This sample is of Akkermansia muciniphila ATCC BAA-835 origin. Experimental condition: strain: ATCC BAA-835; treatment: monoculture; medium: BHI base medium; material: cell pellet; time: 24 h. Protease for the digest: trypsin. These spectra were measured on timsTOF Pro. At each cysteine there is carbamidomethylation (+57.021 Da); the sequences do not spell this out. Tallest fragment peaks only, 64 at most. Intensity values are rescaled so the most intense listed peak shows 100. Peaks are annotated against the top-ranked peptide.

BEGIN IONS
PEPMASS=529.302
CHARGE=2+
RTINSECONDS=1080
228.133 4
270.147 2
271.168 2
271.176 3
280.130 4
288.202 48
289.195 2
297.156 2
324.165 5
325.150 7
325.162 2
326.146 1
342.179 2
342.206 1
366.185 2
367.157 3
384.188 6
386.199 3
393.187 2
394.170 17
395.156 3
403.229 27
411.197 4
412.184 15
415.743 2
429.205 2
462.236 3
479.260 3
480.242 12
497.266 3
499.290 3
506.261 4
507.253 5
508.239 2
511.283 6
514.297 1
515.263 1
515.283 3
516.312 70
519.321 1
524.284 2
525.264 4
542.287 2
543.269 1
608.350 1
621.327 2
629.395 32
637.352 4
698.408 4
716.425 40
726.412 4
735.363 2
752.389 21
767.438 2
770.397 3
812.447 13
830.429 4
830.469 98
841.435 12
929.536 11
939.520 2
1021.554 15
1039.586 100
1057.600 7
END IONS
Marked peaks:
| m/z | ion |
|---|---|
| 288.202 | y2 |
| 403.229 | y3 |
| 516.312 | y4 |
| 629.395 | y5 |
| 716.425 | y6 |
| 830.469 | y7 |
| 415.743 | y7^2 |
| 929.536 | y8 |
| 228.133 | b2 |
| 342.179 | b3 |
| 429.205 | b4 |
| 542.287 | b5 |
| 770.397 | b7 |
| 271.176 | y2-17 |
| 386.199 | y3-17 |
| 499.290 | y4-17 |
| 698.408 | y6-18 |
| 812.447 | y7-18 |
| 324.165 | b3-18 |
| 325.150 | b3-17 |
| 411.197 | b4-18 |
| 412.184 | b4-17 |
| 524.284 | b5-18 |
| 525.264 | b5-17 |
| 752.389 | b7-18 |
| 514.297 | a5 |
| 1057.600 | precursor |
Rank 1: QVNSILDLR
Certainty: confident, 99%
Calculated monoisotopic mass: 1056.5928 Da
Explained intensity: 64%
Bonds covered: 7 of 8
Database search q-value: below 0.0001
Protein: DNA topoisomerase (ATP-hydrolyzing) (Amuc_1286, B2URM6)
Protein positions: 440-448
Order taken from the database: L8-R9